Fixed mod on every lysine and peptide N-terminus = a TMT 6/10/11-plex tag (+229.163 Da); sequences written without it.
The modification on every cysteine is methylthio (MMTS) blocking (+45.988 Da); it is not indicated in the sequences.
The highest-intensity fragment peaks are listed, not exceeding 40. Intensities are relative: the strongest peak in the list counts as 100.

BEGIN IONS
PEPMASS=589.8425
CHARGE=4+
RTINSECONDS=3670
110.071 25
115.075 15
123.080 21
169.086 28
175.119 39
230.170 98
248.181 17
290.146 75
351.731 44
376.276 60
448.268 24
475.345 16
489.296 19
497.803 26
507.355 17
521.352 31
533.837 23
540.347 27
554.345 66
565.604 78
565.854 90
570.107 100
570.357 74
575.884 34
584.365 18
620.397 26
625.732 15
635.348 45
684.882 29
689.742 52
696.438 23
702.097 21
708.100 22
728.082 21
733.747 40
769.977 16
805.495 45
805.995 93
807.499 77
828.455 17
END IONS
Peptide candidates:
* KDAGFYEVILKDDR, probability 90%
PTMs: only the fixed ones | Calculated monoisotopic mass: 2355.3407 Da | Mass error: +0.1 ppm | Bond coverage: 6 of 13 | Protein's organism: Mus musculus | Observed mass: 2355.341 Da | Residues whose order the peaks leave open: K1-D2, A3-F5, Y6-E7, I9-D12
Fragment ions:
175.119  y1
230.170  intact tag
290.146  y2
351.731  b2(2+)
489.296  b5(2+)
635.348  b7(2+)
684.882  b8(2+)
689.742  b12(3+)
728.082  b13(3+)

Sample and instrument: Sample origin: Mus musculus. Recorded for this sample: strain: C57BL/6J; material: quadriceps muscle; extract: TiO2 phosphopeptide enrichment (acetyl-lysine flow-through); sex: male; mixed groups: young, aged, aged + Corylin, pooled reference. The sample was digested using trypsin. Data acquired on Orbitrap Fusion Lumos.